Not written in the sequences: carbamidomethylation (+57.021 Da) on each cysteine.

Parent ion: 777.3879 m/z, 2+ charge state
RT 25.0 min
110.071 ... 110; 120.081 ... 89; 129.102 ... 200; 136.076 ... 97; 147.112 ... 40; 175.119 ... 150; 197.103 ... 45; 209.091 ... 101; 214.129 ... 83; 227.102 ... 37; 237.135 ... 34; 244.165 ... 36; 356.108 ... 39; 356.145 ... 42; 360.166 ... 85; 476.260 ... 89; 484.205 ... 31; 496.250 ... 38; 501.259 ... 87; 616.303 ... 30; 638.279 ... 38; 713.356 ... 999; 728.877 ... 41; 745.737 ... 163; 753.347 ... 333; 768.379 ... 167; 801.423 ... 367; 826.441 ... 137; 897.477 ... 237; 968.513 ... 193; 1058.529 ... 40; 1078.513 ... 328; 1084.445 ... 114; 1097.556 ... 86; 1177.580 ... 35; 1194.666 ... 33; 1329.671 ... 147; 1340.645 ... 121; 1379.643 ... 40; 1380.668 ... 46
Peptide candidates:
1. GRYVPLDQEAYSR (very strong, 99%)
Molecular formula: C68H104N20O22
Calculated mass: 1552.7634 Da
Mass error: -1.4 ppm
Share of listed intensity explained: 39%
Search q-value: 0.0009
From protein: Long-chain fatty acid transport protein 4 (SLC27A4, Q6P1M0)
Protein's organism: Homo sapiens
Observed mass: 1552.761 Da
Order not shown by the fragments: G1-R2, P5-D7, Q8-E9, A10-S12
Explained peaks:
136.076,imm Y
175.119,y1
197.103,b2-NH3
214.129,b2
360.166,b3-NH3
476.260,b4
496.250,y4
753.347,y6
768.379,precursor-H2O++
801.423,b7
1058.529,b9
1078.513,y9
1177.580,y10
1340.645,y11
1379.643,b12

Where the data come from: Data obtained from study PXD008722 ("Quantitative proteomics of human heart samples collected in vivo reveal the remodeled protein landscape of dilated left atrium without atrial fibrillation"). Sample source (organism): Homo sapiens. The sample: material: right atrium biopsy; clinical group: mitral valve regurgitation; fraction: 6. Proteolysis was carried out with trypsin. Mass spectrometer Q Exactive, fragmentation HCD.